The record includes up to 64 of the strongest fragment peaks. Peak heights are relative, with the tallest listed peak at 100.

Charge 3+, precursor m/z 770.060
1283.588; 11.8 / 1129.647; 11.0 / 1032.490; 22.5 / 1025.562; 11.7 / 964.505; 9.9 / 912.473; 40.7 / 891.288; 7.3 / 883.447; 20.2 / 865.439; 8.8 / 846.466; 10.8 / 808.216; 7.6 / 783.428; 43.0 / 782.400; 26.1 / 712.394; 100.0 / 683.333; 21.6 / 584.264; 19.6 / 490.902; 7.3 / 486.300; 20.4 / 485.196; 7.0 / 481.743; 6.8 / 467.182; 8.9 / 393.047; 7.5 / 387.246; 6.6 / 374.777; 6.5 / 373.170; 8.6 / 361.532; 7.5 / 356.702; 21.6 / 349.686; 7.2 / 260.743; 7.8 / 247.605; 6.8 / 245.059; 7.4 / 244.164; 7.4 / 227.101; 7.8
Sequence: DPNSAVVVTVGDELEAPEPITR
Confidence in the match: 90%
Modified residues: none
Chemical formula: C99H162N26O37
Share of listed intensity explained: 71%
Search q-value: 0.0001
Protein match: Syntaphilin (SNPH, O15079)
Residues the ladder does not order: D1-A5, V10-E13, P17-E18, P19-R22
Identified fragments:
486.300  y4
712.394  y6
356.702  y6(2+)
783.428  y7
912.473  y8
1025.562  y9
485.196  b5
584.264  b6
683.333  b7
782.400  b8
883.447  b9
467.182  b5-18
865.439  b9-18
964.505  b10-18
227.101  PE internal
373.170  TVGD internal

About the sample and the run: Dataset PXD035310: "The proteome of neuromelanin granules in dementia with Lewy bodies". Taxonomy: Homo sapiens. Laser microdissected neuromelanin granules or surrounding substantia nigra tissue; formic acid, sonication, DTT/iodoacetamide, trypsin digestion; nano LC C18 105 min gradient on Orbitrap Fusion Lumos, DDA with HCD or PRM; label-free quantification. enzyme=trypsin. MS instrument: Orbitrap Fusion Lumos | fragmentation: HCD.